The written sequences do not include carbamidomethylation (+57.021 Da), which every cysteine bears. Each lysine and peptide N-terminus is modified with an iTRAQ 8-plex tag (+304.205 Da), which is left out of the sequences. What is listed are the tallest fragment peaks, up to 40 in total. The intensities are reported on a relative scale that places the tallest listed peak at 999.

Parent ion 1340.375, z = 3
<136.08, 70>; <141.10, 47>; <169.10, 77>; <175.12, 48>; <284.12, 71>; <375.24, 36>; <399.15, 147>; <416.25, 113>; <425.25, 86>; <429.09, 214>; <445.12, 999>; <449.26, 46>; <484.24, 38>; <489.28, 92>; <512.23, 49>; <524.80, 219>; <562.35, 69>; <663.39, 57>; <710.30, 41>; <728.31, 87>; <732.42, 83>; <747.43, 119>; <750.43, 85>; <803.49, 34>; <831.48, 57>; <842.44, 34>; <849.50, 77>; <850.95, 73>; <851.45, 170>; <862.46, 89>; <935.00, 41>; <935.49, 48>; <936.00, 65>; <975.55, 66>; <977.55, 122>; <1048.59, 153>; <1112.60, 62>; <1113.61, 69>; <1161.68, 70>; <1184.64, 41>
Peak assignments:
mz,ion
175.12,y1 +R
375.24,y3 +LS
747.43,y7
862.46,y8 +D
975.55,y9 +L
1112.60,y10 +H
850.95,y16^2+
935.00,y18^2+ +PA
449.26,b2 +GS
562.35,b3 +I
663.39,b4 +T
750.43,b5 +S
849.50,b6 +V
977.55,b7 +Q
1048.59,b8 +A
1161.68,b9 +I
842.44,y16-NH3^2+
732.42,b5-H2O
831.48,b6-H2O
284.12,PAD internal
399.15,PADD internal
512.23,PADDL internal
136.08,Imm-Y
935.49,y18^2+ M+1
936.00,y18^2+ M+2
1113.61,y10 M+1
Candidates:
1. GSITSVQAIYVPADDLTDPAPATTFAHLDATTVLSR | 0.90
Modifications: only the fixed ones; Monoisotopic mass: 4018.0842 Da; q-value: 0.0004

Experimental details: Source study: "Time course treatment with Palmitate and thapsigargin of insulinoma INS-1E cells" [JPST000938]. Material from Rattus rattus was analysed. Recorded for this sample: material: INS-1E insulinoma cells; strain: INS-1E. The peptides result from digestion with trypsin. The measurements used LTQ Orbitrap Velos as the mass spectrometer and HCD for fragmentation.